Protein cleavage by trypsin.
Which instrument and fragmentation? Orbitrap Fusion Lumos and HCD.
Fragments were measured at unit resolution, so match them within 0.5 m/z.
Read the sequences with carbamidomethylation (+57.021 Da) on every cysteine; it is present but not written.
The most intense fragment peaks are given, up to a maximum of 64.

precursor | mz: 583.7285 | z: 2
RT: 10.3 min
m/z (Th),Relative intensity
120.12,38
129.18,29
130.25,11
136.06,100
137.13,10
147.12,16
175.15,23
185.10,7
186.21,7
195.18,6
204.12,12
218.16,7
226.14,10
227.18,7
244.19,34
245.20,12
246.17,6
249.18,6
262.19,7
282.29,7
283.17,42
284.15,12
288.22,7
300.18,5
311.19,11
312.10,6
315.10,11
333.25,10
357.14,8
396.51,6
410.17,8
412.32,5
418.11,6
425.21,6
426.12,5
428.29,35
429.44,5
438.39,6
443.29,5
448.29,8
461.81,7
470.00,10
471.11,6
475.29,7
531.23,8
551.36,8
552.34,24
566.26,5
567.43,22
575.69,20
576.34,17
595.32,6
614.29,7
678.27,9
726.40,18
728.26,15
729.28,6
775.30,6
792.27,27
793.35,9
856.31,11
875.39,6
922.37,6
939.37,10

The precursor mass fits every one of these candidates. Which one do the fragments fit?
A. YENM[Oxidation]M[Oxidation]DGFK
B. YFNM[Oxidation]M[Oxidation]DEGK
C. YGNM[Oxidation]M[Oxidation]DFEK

The answer is B, YFNM[Oxidation]M[Oxidation]DEGK. b and y ions matched in the spectrum: 1 for A, 9 for B and 1 for C.

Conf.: 99%
Peak identities: {"120.12": "immonium F", "129.18": "y1-H2O", "147.12": "y1", "186.21": "y2-H2O", "204.12": "y2", "283.17": "a2", "311.19": "b2", "315.10": "y3-H2O", "333.25": "y3", "425.21": "b3", "448.29": "y4", "595.32": "y5", "856.31": "y7"}